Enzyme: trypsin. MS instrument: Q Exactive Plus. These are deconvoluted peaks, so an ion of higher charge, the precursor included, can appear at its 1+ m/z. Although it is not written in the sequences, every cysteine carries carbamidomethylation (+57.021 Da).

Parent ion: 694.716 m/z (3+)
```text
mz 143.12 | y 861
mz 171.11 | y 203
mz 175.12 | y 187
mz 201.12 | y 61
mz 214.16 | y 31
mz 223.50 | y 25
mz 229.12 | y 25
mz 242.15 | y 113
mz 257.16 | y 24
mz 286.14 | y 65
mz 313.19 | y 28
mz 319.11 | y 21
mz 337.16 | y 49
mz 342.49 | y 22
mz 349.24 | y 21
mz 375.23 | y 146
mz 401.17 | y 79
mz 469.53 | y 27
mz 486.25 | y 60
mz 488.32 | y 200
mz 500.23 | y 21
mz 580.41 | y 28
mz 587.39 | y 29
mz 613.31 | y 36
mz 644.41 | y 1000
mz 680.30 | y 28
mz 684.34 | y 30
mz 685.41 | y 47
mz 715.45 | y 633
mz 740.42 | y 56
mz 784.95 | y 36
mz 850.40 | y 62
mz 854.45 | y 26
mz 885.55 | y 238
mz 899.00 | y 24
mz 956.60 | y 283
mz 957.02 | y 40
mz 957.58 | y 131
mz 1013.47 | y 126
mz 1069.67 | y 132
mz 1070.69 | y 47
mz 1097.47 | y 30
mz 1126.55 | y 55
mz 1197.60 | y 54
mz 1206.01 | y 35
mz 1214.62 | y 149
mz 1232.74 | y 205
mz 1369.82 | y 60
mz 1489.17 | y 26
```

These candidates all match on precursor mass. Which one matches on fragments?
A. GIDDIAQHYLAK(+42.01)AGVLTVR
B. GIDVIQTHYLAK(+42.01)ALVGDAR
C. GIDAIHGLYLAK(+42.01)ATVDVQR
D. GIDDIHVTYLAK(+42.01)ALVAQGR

A fits best. Matching the b and y ions to the spectrum gives 21 for A, 4 for B, 4 for C and 6 for D.

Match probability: 90%
Peak annotations: y1 +R at 175.12, y3 +TV at 375.23, y4 +L at 488.32, y5 +V at 587.39, y6 +G at 644.41, y7 +A at 715.45, y8 +K(+42.01) at 885.55, y9 +A at 956.60, y10 +L at 1069.67, y11 +Y at 1232.74, y12 2+ +H at 685.41, y14 2+ +AQ at 784.95, y16 2+ +DI at 899.00, b2 +GI at 171.11, b3 +D at 286.14, b4 +D at 401.17, b8 at 850.40, b9 +Y at 1013.47, b10 +L at 1126.55, b11 +A at 1197.60, b16 2+ at 854.45, y2-NH3 at 257.16, y13-H2O 2+ at 740.42, a2 at 143.12, int. TV at 201.12, int. AK(+42.01)-CO at 214.16, int. ID at 229.12, int. AK(+42.01) at 242.15, int. IAQ at 313.19, int. AQH at 337.16, int. AQHY at 500.23